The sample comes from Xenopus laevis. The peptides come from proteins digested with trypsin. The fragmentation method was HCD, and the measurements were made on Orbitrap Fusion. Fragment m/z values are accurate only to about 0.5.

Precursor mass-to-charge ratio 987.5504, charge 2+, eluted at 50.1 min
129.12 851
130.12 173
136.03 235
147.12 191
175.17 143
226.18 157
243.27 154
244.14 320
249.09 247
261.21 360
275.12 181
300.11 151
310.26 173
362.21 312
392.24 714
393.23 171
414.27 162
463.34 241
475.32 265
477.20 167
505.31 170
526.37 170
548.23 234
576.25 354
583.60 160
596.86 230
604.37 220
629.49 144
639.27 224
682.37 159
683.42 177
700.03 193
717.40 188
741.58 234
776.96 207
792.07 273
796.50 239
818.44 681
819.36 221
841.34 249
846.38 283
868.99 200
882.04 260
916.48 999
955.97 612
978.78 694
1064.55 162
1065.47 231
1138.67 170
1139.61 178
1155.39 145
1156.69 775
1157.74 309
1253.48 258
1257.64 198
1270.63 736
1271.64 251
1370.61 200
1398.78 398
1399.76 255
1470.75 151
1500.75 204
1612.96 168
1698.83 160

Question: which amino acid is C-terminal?
K (lysine).

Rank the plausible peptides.
LYDLAKNPDKVLELTNK
Estimated probability: 0.99

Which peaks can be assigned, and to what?
129.12 (y1-H2O), 136.03 (imm(Y)), 147.12 (y1), 244.14 (y2-NH3), 249.09 (a2), 261.21 (y2), 362.21 (y3), 392.24 (b3), 393.23 (b3 13C), 475.32 (y4), 477.20 (a4), 505.31 (b4), 548.23 (a5), 576.25 (b5), 604.37 (y5), 629.49 (b11++), 700.03 (y12++), 717.40 (y6), 792.07 (y14++), 818.44 (b7), 819.36 (b7 13C), 978.78 (precursor-H2O++), 1138.67 (y10-H2O), 1139.61 (y10-NH3), 1156.69 (y10), 1157.74 (y10 13C), 1257.64 (b11), 1270.63 (y11), 1271.64 (y11 13C), 1398.78 (y12), 1399.76 (y12 13C), 1612.96 (b14)

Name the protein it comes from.
Nuclear pore complex protein Nup93 (nup93, Q7ZX96), residues 629 to 645.

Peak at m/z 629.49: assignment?
m/z 629.49 = b11++; the first 11 residues (LYDLAKNPDKV), charge 2+.

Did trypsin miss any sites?
The peptide has 2, after K6 and K10.

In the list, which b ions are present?
b3, b4, b5, b7, b11 and b14.